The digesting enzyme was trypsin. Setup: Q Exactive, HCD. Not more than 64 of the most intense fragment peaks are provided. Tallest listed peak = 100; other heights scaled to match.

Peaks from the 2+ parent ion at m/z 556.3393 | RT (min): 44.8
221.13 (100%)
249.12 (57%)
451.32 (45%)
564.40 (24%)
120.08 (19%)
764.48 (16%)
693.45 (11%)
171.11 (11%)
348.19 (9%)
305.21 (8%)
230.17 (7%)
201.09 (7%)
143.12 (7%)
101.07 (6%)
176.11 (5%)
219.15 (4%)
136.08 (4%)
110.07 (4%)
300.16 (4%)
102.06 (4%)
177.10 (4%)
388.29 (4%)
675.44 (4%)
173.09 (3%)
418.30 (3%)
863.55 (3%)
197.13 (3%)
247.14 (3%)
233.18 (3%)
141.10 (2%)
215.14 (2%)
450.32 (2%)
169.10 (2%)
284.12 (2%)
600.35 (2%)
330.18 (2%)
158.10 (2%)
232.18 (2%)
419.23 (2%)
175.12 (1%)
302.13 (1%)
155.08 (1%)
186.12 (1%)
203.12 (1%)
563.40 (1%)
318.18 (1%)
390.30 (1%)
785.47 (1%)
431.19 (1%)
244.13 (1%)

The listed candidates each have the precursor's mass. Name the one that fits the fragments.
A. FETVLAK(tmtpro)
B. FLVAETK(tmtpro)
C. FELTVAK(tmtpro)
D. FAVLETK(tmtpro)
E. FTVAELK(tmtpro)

E fits best.

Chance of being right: 0.98
Peaks accounted for:
* 102.06 = Imm-E
* 120.08 = Imm-F
* 143.12 = int(VA-CO)
* 171.11 = int(VA)
* 173.09 = int(AE-CO)
* 201.09 = int(AE)
* 221.13 = a2+
* 249.12 = b2+
* 300.16 = int(VAE)
* 305.21 = whole tag
* 330.18 = b3-H2O+
* 348.19 = b3+
* 419.23 = b4+
* 451.32 = y1+
* 564.40 = y2+
* 675.44 = y3-H2O+
* 693.45 = y3+
* 764.48 = y4+
* 863.55 = y5+